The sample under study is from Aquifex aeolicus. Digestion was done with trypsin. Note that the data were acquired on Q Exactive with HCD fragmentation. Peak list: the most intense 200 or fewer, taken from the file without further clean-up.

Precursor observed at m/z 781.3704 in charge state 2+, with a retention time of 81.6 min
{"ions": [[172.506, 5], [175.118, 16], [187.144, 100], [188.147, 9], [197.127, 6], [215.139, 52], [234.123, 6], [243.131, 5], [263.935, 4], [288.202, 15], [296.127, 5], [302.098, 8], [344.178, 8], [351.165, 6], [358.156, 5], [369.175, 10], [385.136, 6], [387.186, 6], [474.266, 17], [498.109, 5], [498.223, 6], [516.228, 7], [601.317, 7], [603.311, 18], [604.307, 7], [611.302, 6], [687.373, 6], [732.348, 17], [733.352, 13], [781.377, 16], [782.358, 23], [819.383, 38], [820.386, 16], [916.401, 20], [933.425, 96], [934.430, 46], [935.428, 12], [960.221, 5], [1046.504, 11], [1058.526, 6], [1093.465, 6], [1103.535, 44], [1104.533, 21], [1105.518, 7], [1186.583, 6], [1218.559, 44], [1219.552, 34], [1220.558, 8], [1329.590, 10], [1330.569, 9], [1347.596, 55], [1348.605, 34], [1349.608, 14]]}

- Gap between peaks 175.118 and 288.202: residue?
  Measured gap 113.084 versus residue mass 113.084: a match to leucine or isoleucine (L/I).

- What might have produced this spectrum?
  TLEN[+0.9840]GINSEEGEIR
Confidence: 99%
Alternatives: none found

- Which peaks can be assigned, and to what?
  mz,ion
175.12,y1
187.14,a2
188.15,a2 isotope
197.13,b2-H2O
215.14,b2
243.13,LE internal
288.20,y2
302.10,EN[+0.9840]G internal
344.18,b3
474.27,y4
498.22,b5-H2O
516.23,b5
603.31,y5
611.30,b6-H2O
732.35,y6
733.35,y6 isotope
819.38,y7
820.39,y7 isotope
916.40,y8-NH3
933.43,y8
934.43,y8 isotope
935.43,y8 2nd isotope
1046.50,y9
1103.54,y10
1104.53,y10 isotope
1218.56,y11
1219.55,y11 isotope
1220.56,y11 2nd isotope
1329.59,y12-H2O
1330.57,y12-NH3
1347.60,y12
1348.61,y12 isotope
1349.61,y12 2nd isotope

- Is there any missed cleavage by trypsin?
  No site was missed.

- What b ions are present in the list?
  b2, b3 and b5.